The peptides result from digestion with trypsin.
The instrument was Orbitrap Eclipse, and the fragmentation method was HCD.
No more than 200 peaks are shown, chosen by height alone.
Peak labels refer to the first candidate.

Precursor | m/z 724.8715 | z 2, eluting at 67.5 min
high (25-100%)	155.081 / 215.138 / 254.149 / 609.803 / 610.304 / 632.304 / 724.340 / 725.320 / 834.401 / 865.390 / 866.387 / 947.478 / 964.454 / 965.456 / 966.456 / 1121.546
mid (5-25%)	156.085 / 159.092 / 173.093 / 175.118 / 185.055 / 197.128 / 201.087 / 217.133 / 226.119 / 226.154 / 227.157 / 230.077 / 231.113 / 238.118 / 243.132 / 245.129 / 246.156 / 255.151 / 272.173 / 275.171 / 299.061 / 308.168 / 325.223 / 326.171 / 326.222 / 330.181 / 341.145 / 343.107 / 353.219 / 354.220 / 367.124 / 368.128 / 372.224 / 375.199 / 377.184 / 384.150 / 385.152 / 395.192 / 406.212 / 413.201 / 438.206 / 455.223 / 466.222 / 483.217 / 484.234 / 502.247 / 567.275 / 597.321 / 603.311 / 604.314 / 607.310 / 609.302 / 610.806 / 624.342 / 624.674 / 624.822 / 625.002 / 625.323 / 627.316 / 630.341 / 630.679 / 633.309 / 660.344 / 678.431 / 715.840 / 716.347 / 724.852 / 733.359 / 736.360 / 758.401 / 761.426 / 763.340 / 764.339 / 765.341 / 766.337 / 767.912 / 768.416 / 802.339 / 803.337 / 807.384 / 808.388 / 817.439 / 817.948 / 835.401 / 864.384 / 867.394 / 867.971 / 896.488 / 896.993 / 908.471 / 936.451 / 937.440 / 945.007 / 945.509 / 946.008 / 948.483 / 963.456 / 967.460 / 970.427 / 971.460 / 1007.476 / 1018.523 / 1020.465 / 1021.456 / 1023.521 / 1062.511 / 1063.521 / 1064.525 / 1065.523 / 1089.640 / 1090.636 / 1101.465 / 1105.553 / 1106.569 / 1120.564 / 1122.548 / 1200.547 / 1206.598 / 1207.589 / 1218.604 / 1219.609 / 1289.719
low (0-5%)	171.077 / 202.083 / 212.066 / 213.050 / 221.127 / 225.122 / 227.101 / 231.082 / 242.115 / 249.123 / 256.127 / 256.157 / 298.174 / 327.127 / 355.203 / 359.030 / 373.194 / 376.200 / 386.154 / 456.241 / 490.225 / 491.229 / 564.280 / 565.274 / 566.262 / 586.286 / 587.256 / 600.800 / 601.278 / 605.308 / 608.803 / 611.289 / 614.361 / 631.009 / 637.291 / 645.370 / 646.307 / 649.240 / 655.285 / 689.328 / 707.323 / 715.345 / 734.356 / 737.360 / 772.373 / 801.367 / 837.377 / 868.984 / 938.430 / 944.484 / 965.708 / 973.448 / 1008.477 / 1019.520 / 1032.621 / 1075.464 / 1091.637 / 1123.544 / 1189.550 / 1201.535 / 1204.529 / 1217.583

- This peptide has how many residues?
  Peptide length = 13 residues.

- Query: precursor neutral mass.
  1447.728 Da, found by subtracting 1.00728 from the m/z and multiplying the difference by 2.

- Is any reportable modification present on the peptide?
  No, none.

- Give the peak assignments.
  275.171 -> y2; 406.212 -> y3; 632.304 -> y5; 733.359 -> y6; 834.401 -> y7; 947.478 -> y8; 1018.523 -> y9; 1105.553 -> y10; 1206.598 -> y11; 660.344 -> y12^2; 243.132 -> b2; 502.247 -> b5; 817.439 -> b8; 715.345 -> y6-H2O; 225.122 -> b2-H2O; 326.171 -> b3-H2O; 413.201 -> b4-H2O; 484.234 -> b5-H2O; 597.321 -> b6-H2O; 215.138 -> a2; 633.309 -> y5 M+1; 734.356 -> y6 M+1; 835.401 -> y7 M+1; 948.483 -> y8 M+1; 1019.520 -> y9 M+1

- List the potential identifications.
  ELTSALTTPEMQK
Confidence in the match: 90%
Not ruled out: none
Probable second peptide in the scan: VAHGLEEAEAPGTVSSAAEGPKEPPVLPR, 4+, precursor 724.62. Ions: 175.118 -> y1; 272.173 -> y2; 308.168 -> b3; 678.431 -> y6; 736.360 -> b7; 1007.476 -> b10; 1032.621 -> y9; 1089.640 -> y10; 1289.719 -> y12